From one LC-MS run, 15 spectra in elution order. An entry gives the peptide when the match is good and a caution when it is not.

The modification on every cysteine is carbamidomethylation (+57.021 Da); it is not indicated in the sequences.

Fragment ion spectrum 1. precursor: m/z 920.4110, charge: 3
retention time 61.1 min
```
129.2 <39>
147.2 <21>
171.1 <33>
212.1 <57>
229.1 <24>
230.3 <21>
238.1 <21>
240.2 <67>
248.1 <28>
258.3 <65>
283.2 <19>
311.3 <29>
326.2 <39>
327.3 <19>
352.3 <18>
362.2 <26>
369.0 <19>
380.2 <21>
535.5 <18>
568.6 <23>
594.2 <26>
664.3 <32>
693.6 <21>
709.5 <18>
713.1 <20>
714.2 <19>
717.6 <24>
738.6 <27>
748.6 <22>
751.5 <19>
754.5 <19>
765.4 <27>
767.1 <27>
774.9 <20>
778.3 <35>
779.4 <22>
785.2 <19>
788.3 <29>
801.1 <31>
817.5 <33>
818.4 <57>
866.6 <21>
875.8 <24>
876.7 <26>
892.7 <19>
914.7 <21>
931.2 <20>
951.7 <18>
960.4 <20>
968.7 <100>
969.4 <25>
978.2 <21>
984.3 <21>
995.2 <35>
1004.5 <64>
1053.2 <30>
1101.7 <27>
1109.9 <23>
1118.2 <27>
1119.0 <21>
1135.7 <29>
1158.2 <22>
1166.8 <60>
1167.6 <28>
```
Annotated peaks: 147.2 y1 +K, 248.1 y2 +T, 362.2 y3 +N, 664.3 y6 +STN, 765.4 y7 +T, 866.6 y8 +T, 1135.7 y10 +IR, 1053.2 y19^2, 1109.9 y20^2 +N, 171.1 b2 +LG, 258.3 b3 +S, 129.2 y1-H2O, 968.7 y18-H3PO4^2, 1118.2 y21-H3PO4^2, 240.2 b3-H2O, 778.3 y21^3 or y22-H3PO4^3, 1166.8 y22-H3PO4^2 or y21^2
Sequence: LGSAPNNAGEDSDNNS(ph)IRTTSTNNTK with an M+1 precursor (confidence 50%); LGSAPNNAGEDS(ph)DNNSIRTTSTNNTK with an M+1 precursor (confidence 15%); LGSAPNNAGEDSDNNSIRT(ph)TSTNNTK with an M+1 precursor (confidence 10%); LGSAPNNAGEDSDNN(deam)S(ph)IRTTSTNNTK (confidence 5%)

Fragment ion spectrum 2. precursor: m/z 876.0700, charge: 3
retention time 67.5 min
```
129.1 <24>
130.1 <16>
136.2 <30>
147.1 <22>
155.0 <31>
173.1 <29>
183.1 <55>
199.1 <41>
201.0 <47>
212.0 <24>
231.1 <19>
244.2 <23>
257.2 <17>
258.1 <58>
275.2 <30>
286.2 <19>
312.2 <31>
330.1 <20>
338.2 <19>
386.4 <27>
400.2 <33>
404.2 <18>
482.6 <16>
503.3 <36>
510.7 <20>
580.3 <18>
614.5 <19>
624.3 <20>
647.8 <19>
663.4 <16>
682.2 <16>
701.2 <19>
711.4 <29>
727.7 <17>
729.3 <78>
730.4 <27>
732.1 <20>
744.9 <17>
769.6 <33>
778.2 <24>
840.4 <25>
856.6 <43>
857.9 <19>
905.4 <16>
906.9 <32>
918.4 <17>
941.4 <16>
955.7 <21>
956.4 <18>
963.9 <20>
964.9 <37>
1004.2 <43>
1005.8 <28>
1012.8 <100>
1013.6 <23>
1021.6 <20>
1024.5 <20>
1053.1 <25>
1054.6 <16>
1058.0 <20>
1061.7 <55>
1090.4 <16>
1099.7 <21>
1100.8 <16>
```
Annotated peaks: 147.1 y1 +K, 275.2 y2 +Q, 404.2 y3 +E, 503.3 y4 +V, 729.3 y6 +PE, 614.5 y10^2, 905.4 y15^2, 956.4 y16^2 +T, 1061.7 y18^2 +PN, 201.0 b2 +EA, 330.1 b3 +E, 778.2 b14^2, 129.1 y1-H2O, 257.2 y2-H2O, 711.4 y6-H2O, 840.4 y7-NH3, 856.6 y15-H3PO4^2, 906.9 y16-H3PO4^2, 963.9 y17-H3PO4^2, 1099.7 y20-H3PO4^2, 183.1 b2-H2O, 173.1 a2, 730.4 y6+i
Sequence: EAESSPNTGS(ph)TEQRTIQPEVEQK with an M+1 precursor (confidence 50%); EAESSPNTGST(ph)EQRTIQPEVEQK with an M+1 precursor (confidence 30%); EAESSPNTGSTEQRT(ph)IQPEVEQK with an M+1 precursor (confidence 15%)
Localization is not certain.

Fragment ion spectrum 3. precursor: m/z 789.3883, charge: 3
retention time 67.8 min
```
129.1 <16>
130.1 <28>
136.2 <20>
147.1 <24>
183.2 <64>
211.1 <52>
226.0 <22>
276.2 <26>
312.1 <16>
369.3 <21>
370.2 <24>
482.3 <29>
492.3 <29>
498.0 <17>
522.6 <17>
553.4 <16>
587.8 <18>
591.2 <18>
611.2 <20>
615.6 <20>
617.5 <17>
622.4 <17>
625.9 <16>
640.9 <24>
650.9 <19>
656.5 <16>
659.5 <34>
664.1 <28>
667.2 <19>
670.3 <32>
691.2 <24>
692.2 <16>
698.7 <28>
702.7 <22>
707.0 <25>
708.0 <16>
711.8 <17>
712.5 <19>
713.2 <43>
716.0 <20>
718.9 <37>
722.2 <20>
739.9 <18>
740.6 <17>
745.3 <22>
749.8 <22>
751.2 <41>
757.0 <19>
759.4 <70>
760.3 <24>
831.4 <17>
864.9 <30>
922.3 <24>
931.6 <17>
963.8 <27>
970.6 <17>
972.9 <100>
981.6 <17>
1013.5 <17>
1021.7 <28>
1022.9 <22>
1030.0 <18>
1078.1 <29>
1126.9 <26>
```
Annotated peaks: 147.1 y1 +K, 276.2 y2 +E, 492.3 y4 +SE, 591.2 y5 +V, 759.4 y7 +PA, 1021.7 y18^2, 1078.1 y19^2 +L, 211.1 b2 +LP, 656.5 b12^2, 129.1 y1-H2O, 130.1 y1-NH3, 183.2 a2, 718.9 y19^3 or y20-H3PO4^3, 760.3 y7+i
Sequence: LPLTDEQTAEGRKS(ph)PAVSEEK with an M+1 precursor (confidence 95%)
Intensity explained: 28%
Order not shown by the fragments: L1-P2, T4-R12, K13-S14, P15-A16, S18-E19

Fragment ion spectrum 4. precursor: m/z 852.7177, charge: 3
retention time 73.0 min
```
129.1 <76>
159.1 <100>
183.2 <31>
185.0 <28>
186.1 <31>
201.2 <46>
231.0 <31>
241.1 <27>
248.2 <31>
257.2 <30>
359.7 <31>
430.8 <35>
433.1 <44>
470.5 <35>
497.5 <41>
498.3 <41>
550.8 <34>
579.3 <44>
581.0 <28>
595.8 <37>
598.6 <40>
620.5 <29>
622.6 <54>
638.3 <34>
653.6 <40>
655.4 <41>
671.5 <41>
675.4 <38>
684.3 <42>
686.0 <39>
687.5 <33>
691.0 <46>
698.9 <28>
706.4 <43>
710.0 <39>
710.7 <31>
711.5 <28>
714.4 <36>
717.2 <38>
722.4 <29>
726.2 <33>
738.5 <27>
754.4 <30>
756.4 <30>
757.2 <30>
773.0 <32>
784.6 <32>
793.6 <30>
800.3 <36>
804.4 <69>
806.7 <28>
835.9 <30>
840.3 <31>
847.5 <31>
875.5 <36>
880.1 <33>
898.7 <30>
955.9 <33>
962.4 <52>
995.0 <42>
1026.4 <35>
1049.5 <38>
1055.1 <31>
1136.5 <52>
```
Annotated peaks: 248.2 y2 +TK, 717.2 y7, 804.4 y8 +S, 875.5 y9 +A, 962.4 y10 +S, 1049.5 y11 +S, 1136.5 y12 +S, 675.4 b12^2, 710.7 b13^2 +A, 754.4 b14^2 +S, 1055.1 b21^2
Sequence: DGKKS(ph)N(deam)LS(ph)SPSSASSSASPATTVTK (confidence 90%)
Intensity explained: 19%
Order not shown by the fragments: D1-S12, P19-T21, T22-V23, T24-K25

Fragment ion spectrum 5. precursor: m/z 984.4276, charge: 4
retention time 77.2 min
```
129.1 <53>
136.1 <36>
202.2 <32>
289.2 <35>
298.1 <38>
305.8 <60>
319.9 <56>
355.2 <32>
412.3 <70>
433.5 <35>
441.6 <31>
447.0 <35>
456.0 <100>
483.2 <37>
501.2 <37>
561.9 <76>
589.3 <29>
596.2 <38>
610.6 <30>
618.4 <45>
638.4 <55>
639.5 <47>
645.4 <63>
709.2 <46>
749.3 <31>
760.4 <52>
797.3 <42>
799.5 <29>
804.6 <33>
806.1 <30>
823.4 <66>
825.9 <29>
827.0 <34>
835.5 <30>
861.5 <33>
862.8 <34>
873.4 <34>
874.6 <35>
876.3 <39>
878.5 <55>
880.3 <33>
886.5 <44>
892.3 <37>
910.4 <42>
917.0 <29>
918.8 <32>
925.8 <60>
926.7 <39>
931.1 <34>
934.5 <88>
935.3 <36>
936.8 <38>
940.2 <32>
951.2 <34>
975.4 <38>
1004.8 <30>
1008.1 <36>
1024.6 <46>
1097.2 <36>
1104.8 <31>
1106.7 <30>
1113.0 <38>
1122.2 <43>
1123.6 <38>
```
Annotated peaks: none
Sequence: no peptide assigned

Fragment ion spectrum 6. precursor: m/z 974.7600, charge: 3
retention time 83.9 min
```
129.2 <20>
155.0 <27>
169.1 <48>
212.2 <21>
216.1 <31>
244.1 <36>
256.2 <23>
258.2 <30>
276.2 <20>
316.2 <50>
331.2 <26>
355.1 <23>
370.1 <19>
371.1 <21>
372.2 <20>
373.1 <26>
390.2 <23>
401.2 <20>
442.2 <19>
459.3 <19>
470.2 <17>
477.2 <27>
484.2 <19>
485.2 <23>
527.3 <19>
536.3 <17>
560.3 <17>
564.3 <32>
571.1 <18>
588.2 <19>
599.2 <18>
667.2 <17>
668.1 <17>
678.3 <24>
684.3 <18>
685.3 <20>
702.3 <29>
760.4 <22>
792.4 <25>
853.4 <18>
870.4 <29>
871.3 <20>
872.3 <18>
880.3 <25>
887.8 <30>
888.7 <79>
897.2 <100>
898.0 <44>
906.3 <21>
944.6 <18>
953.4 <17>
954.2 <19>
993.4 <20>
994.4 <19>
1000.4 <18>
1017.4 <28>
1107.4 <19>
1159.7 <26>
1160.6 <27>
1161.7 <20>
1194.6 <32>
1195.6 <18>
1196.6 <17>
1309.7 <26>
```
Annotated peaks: 276.2 y2 +EK, 390.2 y3 +N, 477.2 y4 +S, 564.3 y5 +S, 678.3 y6 +N, 792.4 y7 +N, 906.3 y8 +N, 993.4 y9 +S, 1107.4 y10 +N, 1194.6 y11 +S, 1309.7 y12 +N(deam), 897.2 y17^2, 953.4 y18^2 +L, 216.1 b2 +SQ, 331.2 b3 +D, 588.2 b5 +QE, 702.3 b6 +N, 870.4 b8 +PA, 1017.4 b9 +F, 258.2 y2-H2O, 944.6 y18-H2O^2, 442.2 b4-NH3, 685.3 b6-NH3, 853.4 b8-NH3, 560.3 a5, 459.3 b4 or y4-H2O, 684.3 b6-H2O or b13-H2O^2, 871.3 b8+i, 1195.6 y11+i
Sequence: SQDQENPAFLPGTNNN(deam)SNSNNNSSNEK (confidence 50%); SQDQENPAFLPGTN(deam)NNSNSNNNSSNEK (confidence 20%); SQDQENPAFLPGTNN(deam)NSNSNNNSSNEK (confidence 15%); SQDQENPAFLPGTNNNSN(deam)SNNNSSNEK (confidence 5%)
Localization is not certain.

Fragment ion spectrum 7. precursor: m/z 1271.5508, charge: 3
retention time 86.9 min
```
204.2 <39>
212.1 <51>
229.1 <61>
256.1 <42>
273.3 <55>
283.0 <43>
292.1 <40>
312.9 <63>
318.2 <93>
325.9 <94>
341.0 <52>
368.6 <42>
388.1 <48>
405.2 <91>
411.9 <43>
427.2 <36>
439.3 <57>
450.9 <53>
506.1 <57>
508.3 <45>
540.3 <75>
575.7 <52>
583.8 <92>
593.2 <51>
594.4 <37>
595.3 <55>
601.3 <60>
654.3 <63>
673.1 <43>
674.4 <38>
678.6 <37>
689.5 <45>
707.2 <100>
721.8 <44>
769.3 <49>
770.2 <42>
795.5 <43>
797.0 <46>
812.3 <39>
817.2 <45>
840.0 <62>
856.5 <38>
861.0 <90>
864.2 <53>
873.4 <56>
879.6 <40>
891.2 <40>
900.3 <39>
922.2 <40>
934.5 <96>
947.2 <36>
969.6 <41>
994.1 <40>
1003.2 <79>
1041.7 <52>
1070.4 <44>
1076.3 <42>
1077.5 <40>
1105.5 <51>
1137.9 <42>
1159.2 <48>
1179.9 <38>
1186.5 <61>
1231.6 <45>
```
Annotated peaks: 204.2 y2 +GK, 318.2 y3 +N, 405.2 y4 +S, 593.2 y6 +ST, 934.5 y9 +NIN, 1105.5 y11 +GN, 229.1 b2 +NN, 601.3 b5 +ENE, 873.4 b8 +SNA
Sequence: NNENESNAIT(ph)PNNIQQDNSVSNDNGNNINSTSNGK with an M+1 precursor (confidence 30%); NNENESNAITPNNIQQDNSVS(ph)NDNGNNINSTSNGK with an M+1 precursor (confidence 30%); NNENESNAITPNNIQQDNS(ph)VSNDNGNNINSTSNGK with an M+1 precursor (confidence 20%)
Localization is not certain.

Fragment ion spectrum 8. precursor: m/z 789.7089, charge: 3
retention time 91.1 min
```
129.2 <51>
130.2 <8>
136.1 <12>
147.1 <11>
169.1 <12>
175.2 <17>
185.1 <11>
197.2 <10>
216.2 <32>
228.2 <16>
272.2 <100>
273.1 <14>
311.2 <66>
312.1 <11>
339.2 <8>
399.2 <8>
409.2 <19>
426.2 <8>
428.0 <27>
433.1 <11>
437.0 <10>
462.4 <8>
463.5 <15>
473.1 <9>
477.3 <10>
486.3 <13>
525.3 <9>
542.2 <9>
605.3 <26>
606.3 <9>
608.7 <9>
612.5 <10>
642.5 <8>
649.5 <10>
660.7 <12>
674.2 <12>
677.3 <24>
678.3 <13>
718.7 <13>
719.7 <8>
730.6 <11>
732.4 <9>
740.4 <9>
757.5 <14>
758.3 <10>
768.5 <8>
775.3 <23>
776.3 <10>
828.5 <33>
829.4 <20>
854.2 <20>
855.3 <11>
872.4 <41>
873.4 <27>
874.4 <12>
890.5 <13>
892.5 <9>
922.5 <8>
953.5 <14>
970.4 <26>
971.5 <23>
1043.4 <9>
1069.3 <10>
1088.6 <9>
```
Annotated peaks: 147.1 y1 +K, 428.0 y4 +GS(ph)G, 649.5 y12^2, 216.2 b2 +KS, 426.2 b4 +IP, 525.3 b5 +V, 642.5 b12^2, 129.2 y1-H2O, 854.2 y9-H3PO4, 872.4 y17-H3PO4^2, 311.2 b3-H2O, 409.2 b4-NH3, 953.5 b9-NH3, 855.3 y9-H3PO4+i
Sequence: KSIPVIM(ox)QGVDVMGKAS(ph)TGS(ph)GK with an M+1 precursor (confidence 50%); KSIPVIM(ox)QGVDVMGKAST(ph)GS(ph)GK with an M+1 precursor (confidence 20%); KSIPVIM(ox)QGVDVMGKAS(ph)T(ph)GSGK with an M+1 precursor (confidence 20%)
Localization is not certain.

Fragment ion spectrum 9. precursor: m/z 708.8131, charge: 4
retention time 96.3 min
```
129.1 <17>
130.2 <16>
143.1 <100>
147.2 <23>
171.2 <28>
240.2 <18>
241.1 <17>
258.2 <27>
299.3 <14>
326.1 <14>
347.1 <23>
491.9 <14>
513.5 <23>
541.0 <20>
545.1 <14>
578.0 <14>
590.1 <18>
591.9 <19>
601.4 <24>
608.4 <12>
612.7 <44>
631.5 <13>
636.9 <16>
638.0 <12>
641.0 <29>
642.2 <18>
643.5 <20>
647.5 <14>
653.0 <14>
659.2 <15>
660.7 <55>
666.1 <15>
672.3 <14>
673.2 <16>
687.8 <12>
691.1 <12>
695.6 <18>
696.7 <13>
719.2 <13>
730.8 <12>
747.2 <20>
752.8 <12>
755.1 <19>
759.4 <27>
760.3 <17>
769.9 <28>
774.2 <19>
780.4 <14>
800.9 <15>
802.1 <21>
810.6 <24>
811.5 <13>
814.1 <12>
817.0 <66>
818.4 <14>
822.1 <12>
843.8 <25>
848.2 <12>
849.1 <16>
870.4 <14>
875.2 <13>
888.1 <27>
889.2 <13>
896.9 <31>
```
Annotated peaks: 147.2 y1 +K, 347.1 y3 +AE, 672.3 y6 +PID, 759.4 y7 +S, 171.2 b2 +AV, 299.3 b3 +Q, 129.1 y1-H2O, 258.2 y2-H2O, 143.1 a2, 612.7 b11-H3PO4^2 or y16-H3PO4^3, 870.4 y8-H2O or a8
Sequence: AVQES(ph)DSTTS(ph)RIIEEHESPIDAEK with an M+1 precursor (confidence 25%); AVQES(ph)DS(ph)TTSRIIEEHESPIDAEK with an M+1 precursor (confidence 20%); AVQES(ph)DST(ph)TSRIIEEHESPIDAEK with an M+1 precursor (confidence 15%); AVQES(ph)DSTT(ph)SRIIEEHESPIDAEK with an M+1 precursor (confidence 15%)
Localization is not certain.

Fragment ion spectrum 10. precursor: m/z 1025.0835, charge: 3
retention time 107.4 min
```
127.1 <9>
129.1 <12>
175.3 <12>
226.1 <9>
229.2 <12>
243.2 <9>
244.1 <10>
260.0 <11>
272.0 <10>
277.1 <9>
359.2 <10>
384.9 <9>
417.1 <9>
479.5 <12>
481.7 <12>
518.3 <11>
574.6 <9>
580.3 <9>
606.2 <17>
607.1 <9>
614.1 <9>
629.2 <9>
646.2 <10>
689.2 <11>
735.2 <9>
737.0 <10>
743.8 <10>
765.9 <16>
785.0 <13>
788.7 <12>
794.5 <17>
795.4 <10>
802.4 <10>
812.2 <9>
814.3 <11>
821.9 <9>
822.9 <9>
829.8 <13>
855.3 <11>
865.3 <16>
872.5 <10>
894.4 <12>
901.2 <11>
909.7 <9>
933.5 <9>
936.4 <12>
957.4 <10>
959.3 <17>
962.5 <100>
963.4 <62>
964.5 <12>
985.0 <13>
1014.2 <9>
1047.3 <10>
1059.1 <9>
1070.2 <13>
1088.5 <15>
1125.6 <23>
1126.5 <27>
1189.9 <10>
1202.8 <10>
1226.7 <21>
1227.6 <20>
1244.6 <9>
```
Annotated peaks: 175.3 y1 +R, 359.2 y3 +AL, 606.2 y5 +CS, 865.3 y7 +MQ, 962.5 y8 +P, 1125.6 y9 +Y, 1226.7 y10 +T, 614.1 y10^2, 1088.5 b9-H3PO4, 607.1 y5+i, 963.4 y8+i, 1227.6 y10+i
Sequence: MS(ph)DEEHTFETADAGSSATYPMQCSALR with an M+1 precursor (confidence 45%); MSDEEHT(ph)FETADAGSSATYPMQCSALR with an M+1 precursor (confidence 15%); MSDEEHTFETADAGS(ph)SATYPMQCSALR with an M+1 precursor (confidence 15%); MSDEEHTFET(ph)ADAGSSATYPMQCSALR with an M+1 precursor (confidence 10%)
Localization is not certain.

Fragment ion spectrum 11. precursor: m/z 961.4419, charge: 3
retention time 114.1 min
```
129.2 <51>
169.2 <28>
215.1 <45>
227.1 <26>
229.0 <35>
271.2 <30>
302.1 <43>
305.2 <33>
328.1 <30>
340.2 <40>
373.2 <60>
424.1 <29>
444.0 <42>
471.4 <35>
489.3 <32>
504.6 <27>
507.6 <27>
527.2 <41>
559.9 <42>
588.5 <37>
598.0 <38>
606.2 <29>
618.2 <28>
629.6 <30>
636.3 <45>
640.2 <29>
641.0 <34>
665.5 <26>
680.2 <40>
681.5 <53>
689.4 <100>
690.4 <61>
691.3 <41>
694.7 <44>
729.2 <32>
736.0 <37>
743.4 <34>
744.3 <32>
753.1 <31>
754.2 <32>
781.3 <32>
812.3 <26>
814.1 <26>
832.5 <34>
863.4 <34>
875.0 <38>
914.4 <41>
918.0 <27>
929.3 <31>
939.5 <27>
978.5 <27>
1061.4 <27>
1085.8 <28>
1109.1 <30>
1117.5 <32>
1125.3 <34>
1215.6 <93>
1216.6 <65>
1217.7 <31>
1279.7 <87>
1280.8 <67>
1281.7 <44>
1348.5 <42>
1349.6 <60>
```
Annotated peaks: 305.2 y3 +ASK, 689.4 y7, 978.5 y10 +AAM(ox), 1125.3 y11 +F, 1279.7 y13 +PG, 640.2 y13^2, 1061.4 y21^2, 271.2 b2 +RN, 1117.5 b9, 340.2 b3-H3PO4, 606.2 b5-H3PO4, 129.2 a1 or y1-H2O, 1280.8 y13+i
Sequence: RNS(ph)S(ph)VGKIDLGDTVPGFAAM(ox)PESAASK with an M+1 precursor (confidence 80%); RNS(ph)SVGKIDLGDT(ph)VPGFAAM(ox)PESAASK with an M+1 precursor (confidence 10%)
Localization is not certain.

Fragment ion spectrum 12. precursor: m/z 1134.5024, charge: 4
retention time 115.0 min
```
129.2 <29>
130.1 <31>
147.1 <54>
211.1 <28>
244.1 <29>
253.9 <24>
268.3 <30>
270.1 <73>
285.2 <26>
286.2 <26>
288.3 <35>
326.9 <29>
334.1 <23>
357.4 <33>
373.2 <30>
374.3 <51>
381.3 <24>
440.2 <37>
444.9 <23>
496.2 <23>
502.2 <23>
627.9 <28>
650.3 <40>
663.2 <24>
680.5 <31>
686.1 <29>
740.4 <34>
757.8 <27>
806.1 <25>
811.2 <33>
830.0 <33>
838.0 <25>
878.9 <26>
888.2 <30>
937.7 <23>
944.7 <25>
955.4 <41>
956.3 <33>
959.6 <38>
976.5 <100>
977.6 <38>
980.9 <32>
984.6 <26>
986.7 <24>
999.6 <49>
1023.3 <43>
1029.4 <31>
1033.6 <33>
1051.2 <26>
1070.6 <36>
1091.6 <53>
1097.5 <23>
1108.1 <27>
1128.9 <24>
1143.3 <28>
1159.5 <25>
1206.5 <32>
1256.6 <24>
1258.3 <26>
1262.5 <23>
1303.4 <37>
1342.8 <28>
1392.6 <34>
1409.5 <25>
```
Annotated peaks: 147.1 y1 +K, 374.3 y3 +NL, 650.3 y5 +FE, 976.5 y8 +PTQ, 1091.6 y9 +D, 1206.5 y10 +D, 1392.6 y12 +DA, 288.3 b3 +SSI, 980.9 b17^2, 1128.9 b19^2 +ES(ph), 129.2 y1-H2O, 1303.4 y23-H3PO4^2, 270.1 b3-H2O, 502.2 b5-H2O, 1258.3 b22-H3PO4^2, 1409.5 y24^2 or b25-H3PO4^2, 977.6 y8+i
Sequence: SSIMTSNDDFKPTYEDEES(ph)RSLSSQNIDADDPTQFENLK with an M+1 precursor (confidence 20%); SSIMTSNDDFKPTYEDEESRS(ph)LSSQNIDADDPTQFENLK with an M+1 precursor (confidence 20%); SSIMTSNDDFKPTYEDEESRSLS(ph)SQNIDADDPTQFENLK with an M+1 precursor (confidence 15%); SSIMTSNDDFKPTYEDEESRSLSS(ph)QNIDADDPTQFENLK with an M+1 precursor (confidence 15%)
Localization is not certain.

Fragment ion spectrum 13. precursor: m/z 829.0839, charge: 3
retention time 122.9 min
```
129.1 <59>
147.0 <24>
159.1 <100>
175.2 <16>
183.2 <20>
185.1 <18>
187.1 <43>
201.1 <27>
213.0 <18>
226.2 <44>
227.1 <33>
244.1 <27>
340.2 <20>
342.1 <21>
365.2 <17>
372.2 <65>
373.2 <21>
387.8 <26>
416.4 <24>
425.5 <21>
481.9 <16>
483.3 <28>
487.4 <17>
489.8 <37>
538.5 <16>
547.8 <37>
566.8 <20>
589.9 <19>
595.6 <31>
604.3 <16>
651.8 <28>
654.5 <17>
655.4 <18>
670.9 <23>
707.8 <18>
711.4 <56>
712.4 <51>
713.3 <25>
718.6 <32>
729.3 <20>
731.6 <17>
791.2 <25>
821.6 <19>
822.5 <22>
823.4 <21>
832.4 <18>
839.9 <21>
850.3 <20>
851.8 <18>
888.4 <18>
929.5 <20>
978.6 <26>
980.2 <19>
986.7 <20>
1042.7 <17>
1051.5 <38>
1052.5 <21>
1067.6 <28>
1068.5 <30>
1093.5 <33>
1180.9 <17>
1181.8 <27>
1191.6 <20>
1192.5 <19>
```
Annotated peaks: 147.0 y1 +K, 372.2 y3 +PK, 711.4 y6 +PLE, 1067.6 y9 +DLQ, 1180.9 y10 +L, 213.0 b3^2 +KS(ph)E, 1191.6 b10, 129.1 y1-H2O, 483.3 y4-H2O, 822.5 y7-NH3, 850.3 b8-H3PO4, 489.8 b9-H3PO4^2, 1093.5 b10-H3PO4, 373.2 y3+i
Sequence: KS(ph)EFTGSMQDLLDLQPLEPKK with an M+1 precursor (confidence 60%); KSEFT(ph)GSMQDLLDLQPLEPKK with an M+1 precursor (confidence 25%); KSEFTGS(ph)MQDLLDLQPLEPKK with an M+1 precursor (confidence 15%)
Localization is not certain.

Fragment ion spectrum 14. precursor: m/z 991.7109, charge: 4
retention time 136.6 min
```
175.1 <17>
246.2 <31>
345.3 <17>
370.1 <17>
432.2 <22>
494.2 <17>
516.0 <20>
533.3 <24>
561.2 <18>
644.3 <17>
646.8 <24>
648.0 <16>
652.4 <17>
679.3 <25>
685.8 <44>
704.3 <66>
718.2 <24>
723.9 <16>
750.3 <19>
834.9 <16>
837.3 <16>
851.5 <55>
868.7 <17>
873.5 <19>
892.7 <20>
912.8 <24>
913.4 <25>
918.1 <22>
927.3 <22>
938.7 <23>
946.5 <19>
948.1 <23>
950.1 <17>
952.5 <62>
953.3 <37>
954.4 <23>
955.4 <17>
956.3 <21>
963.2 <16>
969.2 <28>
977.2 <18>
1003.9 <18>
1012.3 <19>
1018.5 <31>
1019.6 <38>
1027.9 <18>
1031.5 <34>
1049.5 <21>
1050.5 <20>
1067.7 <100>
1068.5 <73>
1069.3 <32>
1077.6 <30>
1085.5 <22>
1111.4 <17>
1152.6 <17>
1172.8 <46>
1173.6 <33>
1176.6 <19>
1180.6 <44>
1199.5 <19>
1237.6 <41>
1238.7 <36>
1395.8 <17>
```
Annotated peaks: 175.1 y1 +R, 246.2 y2 +A, 432.2 y4 +GE, 533.3 y5 +T, 704.3 y7 +GN, 851.5 y8 +F, 952.5 y9 +T, 1067.7 y10 +D, 1180.6 y11 +I, 1237.6 y12 +G, 1395.8 y14 +GT, 948.1 y19^2, 873.5 b8, 1085.5 b18^2, 1049.5 y10-H2O, 953.3 y9+i, 1068.5 y10+i, 1238.7 y12+i
Sequence: QTRTGNQSIS(ph)DKYS(ph)DLNTLLATGTGIDTFGNTGEAR with an M+1 precursor (confidence 15%); QTRTGNQSISDKY(ph)S(ph)DLNTLLATGTGIDTFGNTGEAR with an M+1 precursor (confidence 10%); QTRTGNQSIS(ph)DKY(ph)SDLNTLLATGTGIDTFGNTGEAR with an M+1 precursor (confidence 10%); QT(ph)RTGNQSISDKYS(ph)DLNTLLATGTGIDTFGNTGEAR with an M+1 precursor (confidence 5%)
Localization is not certain.

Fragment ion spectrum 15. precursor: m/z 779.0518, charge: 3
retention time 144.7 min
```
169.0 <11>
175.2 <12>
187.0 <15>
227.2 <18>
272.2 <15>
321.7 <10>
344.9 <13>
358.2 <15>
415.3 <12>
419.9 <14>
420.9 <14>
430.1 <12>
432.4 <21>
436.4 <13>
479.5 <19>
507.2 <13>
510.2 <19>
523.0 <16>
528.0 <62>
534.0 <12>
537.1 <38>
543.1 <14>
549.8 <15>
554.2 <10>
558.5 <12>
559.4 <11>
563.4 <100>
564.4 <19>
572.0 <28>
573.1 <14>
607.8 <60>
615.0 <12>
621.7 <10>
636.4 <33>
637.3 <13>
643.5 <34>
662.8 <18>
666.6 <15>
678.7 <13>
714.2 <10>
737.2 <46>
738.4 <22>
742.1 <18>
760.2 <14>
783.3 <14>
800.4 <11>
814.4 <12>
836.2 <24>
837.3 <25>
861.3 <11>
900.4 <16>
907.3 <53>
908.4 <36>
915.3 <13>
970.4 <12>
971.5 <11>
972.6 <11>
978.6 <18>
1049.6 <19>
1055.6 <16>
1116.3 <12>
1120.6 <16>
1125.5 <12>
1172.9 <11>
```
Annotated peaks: 175.2 y1 +R, 636.4 y5, 737.2 y6 +T, 907.3 y8 +AV, 978.6 y9 +A, 1049.6 y10 +A, 1120.6 y11 +A, 837.3 y18^2, 900.4 b9, 537.1 b11^2 +AT, 607.8 b13^2 +AA, 643.5 b14^2 +A, 678.7 b15^2 +A, 714.2 b16^2 +A, 272.2 y2-NH3, 563.4 b6-H3PO4 or b12-H2O^2, 637.3 y5+i, 908.4 y8+i
Sequence: LPPVSS(ph)PAAATAAAAAAVTSEMNR with an M+1 precursor (confidence 75%); LPPVS(ph)SPAAATAAAAAAVTSEMNR with an M+1 precursor (confidence 25%)
Localization is not certain.

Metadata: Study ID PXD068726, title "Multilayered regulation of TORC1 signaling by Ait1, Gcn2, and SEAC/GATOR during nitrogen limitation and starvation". The analysed material came from Saccharomyces cerevisiae. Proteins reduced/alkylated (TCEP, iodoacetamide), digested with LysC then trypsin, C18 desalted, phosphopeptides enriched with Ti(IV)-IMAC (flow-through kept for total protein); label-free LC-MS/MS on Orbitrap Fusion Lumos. Protease for the digest: trypsin. These spectra were measured on Orbitrap Fusion Lumos. Expect fragment mass errors of up to 0.5 m/z.